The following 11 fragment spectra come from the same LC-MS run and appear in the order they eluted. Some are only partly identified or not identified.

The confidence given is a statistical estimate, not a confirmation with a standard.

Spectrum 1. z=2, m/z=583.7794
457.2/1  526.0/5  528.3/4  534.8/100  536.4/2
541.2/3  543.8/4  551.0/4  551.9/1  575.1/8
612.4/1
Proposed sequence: [TMT6plex]-QNS[Phospho]AGPQR [fairly high]
Modifications: a TMT 6/10/11-plex tag on the N-terminus and phosphorylation on S3
Matched intensity: 81%
Bonds covered: 1 of 7
Protein's organism: Mus musculus
What each peak is: y5 = 528.3, b3-H3PO4 = 541.2, b4-H3PO4 = 612.4, precursor-H3PO4++ = 534.8

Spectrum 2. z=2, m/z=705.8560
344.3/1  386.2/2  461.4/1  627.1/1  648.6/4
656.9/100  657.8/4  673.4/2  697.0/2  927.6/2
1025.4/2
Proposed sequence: [TMT6plex]-RPSNVS[Phospho]QASR [very low]; else [TMT6plex]-RPS[Phospho]NVSQASR [very low]; else [TMT6plex]-RPSNVSQAS[Phospho]R [very low]
What each peak is (best match): y9 = 1025.4, b1 = 386.2, y9-H3PO4 = 927.6, precursor-H3PO4++ = 656.9, precursor-H2O++ = 697.0

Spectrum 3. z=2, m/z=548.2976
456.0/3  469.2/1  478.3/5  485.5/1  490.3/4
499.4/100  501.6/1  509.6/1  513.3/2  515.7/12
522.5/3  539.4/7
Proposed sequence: [TMT6plex]-TLS[Phospho]PGRR [low]; else [TMT6plex]-T[Phospho]LSPGRR [very low]
What each peak is (best match): b3-H3PO4 = 513.3, precursor-H3PO4++ = 499.4, precursor-H2O++ = 539.4

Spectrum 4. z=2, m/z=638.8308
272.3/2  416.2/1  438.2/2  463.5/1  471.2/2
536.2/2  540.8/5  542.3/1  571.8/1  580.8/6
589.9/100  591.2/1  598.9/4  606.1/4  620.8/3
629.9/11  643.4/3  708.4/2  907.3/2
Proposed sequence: [TMT6plex]-TAS[Phospho]ASSSK[TMT6plex] [medium]; else [TMT6plex]-T[Phospho]ASASSSK[TMT6plex] [very low]
Protein's organism: Mus musculus
What each peak is (best match): y5 = 708.4, b3-H3PO4 = 471.2, b4-H3PO4 = 542.3, precursor-H3PO4++ = 589.9, precursor-H2O++ = 629.9

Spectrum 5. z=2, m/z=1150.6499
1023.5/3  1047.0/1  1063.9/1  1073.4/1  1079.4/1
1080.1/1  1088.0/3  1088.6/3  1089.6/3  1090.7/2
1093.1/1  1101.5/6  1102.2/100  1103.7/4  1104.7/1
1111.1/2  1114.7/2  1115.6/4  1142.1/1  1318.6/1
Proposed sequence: [TMT6plex]-EVTK[TMT6plex]ES[Phospho]PK[TMT6plex]EEK[TMT6plex] [low]; else [TMT6plex]-EVT[Phospho]K[TMT6plex]ESPK[TMT6plex]EEK[TMT6plex] [very low]
What each peak is (best match): y5 = 1088.6, b6-H3PO4 = 1114.7

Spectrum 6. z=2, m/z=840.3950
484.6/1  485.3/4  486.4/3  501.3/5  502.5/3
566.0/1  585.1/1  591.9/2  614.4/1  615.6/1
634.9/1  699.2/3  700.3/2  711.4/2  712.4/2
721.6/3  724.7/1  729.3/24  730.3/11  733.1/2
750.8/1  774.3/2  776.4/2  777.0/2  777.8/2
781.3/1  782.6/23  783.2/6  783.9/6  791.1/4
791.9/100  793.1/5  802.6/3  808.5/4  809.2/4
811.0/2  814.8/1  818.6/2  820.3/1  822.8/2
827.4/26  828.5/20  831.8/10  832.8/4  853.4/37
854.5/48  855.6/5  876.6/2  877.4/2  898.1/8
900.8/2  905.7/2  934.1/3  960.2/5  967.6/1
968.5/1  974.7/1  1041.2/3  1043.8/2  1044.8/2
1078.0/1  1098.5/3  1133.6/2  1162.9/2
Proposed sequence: [TMT6plex]-VSS[Phospho]EDPGPTPQTR [low]; else [TMT6plex]-VS[Phospho]SEDPGPTPQTR [very low]
What each peak is (best match): y4 = 501.3, y8 = 853.4, b4 = 712.4, b5 = 827.4, b3-H3PO4 = 485.3, b4-H3PO4 = 614.4, b5-H3PO4 = 729.3, b5-H2O = 809.2, b5-H3PO4 isotope = 730.3

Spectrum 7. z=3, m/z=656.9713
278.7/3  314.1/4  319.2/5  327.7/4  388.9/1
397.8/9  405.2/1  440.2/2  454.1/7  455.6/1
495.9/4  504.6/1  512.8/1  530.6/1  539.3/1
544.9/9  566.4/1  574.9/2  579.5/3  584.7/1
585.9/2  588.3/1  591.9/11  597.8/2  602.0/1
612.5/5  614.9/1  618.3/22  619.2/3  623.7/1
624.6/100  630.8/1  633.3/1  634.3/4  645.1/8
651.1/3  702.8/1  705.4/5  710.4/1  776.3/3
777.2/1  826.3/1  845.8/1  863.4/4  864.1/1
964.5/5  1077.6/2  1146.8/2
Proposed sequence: [TMT6plex]-S[Phospho]RTAS[Phospho]LTSAASIDGSR [medium]; else [TMT6plex]-SRT[Phospho]AS[Phospho]LTSAASIDGSR [very low]
Protein's organism: Mus musculus
What each peak is (best match): y3 = 319.2, y6 = 634.3, y7 = 705.4, y8 = 776.3, y9 = 863.4, y10 = 964.5, y11 = 1077.6, b3++ = 327.7, b3-H3PO4++ = 278.7, b4-H3PO4++ = 314.1, b5-H3PO4++ = 397.8, b6-H3PO4++ = 454.1, b7-H2O++ = 544.9, precursor-H3PO4+++ = 624.6, precursor-H2O+++ = 651.1, y8 isotope = 777.2

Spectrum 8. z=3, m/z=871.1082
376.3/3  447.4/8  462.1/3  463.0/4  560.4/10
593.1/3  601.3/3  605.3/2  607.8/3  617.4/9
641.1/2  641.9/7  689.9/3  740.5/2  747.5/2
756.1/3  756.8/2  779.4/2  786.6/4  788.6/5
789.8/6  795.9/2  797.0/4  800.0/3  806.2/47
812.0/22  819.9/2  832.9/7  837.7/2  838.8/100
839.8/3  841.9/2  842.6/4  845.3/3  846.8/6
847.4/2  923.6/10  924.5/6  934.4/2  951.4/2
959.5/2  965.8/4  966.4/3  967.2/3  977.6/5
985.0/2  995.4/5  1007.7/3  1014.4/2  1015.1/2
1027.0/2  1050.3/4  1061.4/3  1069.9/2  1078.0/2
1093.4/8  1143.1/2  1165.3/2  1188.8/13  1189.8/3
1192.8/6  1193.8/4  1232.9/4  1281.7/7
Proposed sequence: [TMT6plex]-ANS[Phospho]K[TMT6plex]SEGS[Phospho]PVLPHEPSK[TMT6plex] [low]; else [TMT6plex]-ANSK[TMT6plex]S[Phospho]EGS[Phospho]PVLPHEPSK[TMT6plex] [very low]; else [TMT6plex]-ANS[Phospho]K[TMT6plex]S[Phospho]EGSPVLPHEPSK[TMT6plex] [very low]
Protein's organism: Mus musculus
What each peak is (best match): y1 = 376.3, y3 = 560.4, y6 = 923.6, y9 = 1232.9, y15-H3PO4++ = 1050.3, b8-H3PO4 = 1281.7, b9-H3PO4++ = 689.9, b11-H3PO4++ = 795.9, b14-H3PO4++ = 977.6, b16-H3PO4++ = 1069.9, precursor-H3PO4+++ = 838.8, y6 isotope = 924.5

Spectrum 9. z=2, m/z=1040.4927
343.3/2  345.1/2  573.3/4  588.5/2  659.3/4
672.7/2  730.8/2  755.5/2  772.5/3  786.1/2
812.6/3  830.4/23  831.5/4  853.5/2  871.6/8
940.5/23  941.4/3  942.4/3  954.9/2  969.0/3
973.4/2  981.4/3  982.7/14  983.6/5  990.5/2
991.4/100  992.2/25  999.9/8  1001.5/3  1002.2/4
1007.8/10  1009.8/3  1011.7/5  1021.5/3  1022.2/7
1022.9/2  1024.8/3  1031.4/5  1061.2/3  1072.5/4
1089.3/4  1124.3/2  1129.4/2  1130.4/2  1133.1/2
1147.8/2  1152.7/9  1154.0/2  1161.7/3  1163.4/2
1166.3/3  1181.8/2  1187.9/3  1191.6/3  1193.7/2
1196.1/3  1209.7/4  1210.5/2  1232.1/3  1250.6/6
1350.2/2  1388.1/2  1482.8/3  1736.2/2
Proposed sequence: [TMT6plex]-DGGEALVS[Phospho]PDGTVTEAPR [high]
Modifications: a TMT 6/10/11-plex tag on the N-terminus and phosphorylation on S8
Matched intensity: 51%
Bonds covered: 6 of 17
Protein's organism: Mus musculus
What each peak is: y3 = 343.3, y5 = 573.3, y8 = 830.4, b5 = 659.3, b6 = 772.5, b7 = 871.6, b10 = 1250.6, y11-H2O = 1191.6, b7-H2O = 853.5, b8-H3PO4 = 940.5, b10-H3PO4 = 1152.7, precursor-H3PO4++ = 991.4, y8 isotope = 831.5, b8-H3PO4 isotope = 941.4

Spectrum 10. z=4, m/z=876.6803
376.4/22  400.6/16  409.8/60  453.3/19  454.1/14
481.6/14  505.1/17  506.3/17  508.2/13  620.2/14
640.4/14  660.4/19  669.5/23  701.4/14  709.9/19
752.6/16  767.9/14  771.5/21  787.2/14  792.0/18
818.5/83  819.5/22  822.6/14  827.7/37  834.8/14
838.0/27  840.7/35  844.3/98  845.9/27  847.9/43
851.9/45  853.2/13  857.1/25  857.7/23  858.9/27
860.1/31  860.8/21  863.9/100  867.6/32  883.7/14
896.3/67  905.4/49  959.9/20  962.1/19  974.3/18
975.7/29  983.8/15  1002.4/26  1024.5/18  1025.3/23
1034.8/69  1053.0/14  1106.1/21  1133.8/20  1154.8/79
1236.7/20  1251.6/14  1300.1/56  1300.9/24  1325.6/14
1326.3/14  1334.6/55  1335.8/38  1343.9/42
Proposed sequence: [TMT6plex]-TLEVVS[Phospho]PSQSVTGSAGHTPYYQSPTDEK[TMT6plex] [low]; else [TMT6plex]-TLEVVSPS[Phospho]QSVTGSAGHTPYYQSPTDEK[TMT6plex] [very low]; else [TMT6plex]-TLEVVSPSQS[Phospho]VTGSAGHTPYYQSPTDEK[TMT6plex] [very low]
What each peak is (best match): y1 = 376.4, y3 = 620.2, y5 = 818.5, y5++ = 409.8, y6 = 905.4, y6++ = 453.3, y12++ = 847.9, y16++ = 983.8, y17++ = 1034.8, b5 = 771.5, b17++ = 974.3, b20++ = 1154.8, b22++ = 1300.1, b23++ = 1343.9, b23-H2O++ = 1334.6, precursor-H3PO4++++ = 851.9, y5 isotope = 819.5

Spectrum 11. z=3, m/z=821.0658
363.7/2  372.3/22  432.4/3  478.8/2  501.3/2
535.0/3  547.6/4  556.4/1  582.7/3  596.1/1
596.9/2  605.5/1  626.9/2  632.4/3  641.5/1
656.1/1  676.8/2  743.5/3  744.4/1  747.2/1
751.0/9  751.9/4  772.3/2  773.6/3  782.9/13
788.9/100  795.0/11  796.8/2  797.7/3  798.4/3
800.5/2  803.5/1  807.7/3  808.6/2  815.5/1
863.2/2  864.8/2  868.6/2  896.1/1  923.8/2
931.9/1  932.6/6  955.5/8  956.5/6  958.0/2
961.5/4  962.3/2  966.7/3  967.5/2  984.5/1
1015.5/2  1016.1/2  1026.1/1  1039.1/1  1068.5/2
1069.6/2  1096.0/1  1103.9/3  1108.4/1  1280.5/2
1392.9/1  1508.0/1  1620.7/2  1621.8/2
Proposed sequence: [TMT6plex]-SDS[Phospho]C[Carbamidomethyl]SDFTAILPDK[TMT6plex]PNR [medium]; else [TMT6plex]-SDSC[Carbamidomethyl]S[Phospho]DFTAILPDK[TMT6plex]PNR [very low]
Protein's organism: Mus musculus
What each peak is (best match): y4 = 743.5, y4++ = 372.3, y6 = 955.5, y7 = 1068.5, y7++ = 535.0, y9++ = 626.9, y11++ = 751.0, b2 = 432.4, b6 = 961.5, y15-H3PO4++ = 966.7, precursor-H3PO4+++ = 788.9, y4 isotope = 744.4, y6 isotope = 956.5, b6 isotope = 962.3, y7 isotope = 1069.6

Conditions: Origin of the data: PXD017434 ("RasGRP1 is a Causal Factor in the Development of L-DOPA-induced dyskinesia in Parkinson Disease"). Source organism: Mus musculus. Sample conditions: material: striatum; treatment: L-DOPA; extract: phosphopeptide enrichment (Fe-NTA). The peptides result from digestion with trypsin. The peptide ions were fragmented by CID; the mass spectrometer was Orbitrap Fusion. Expect fragment mass errors of up to 0.5 m/z.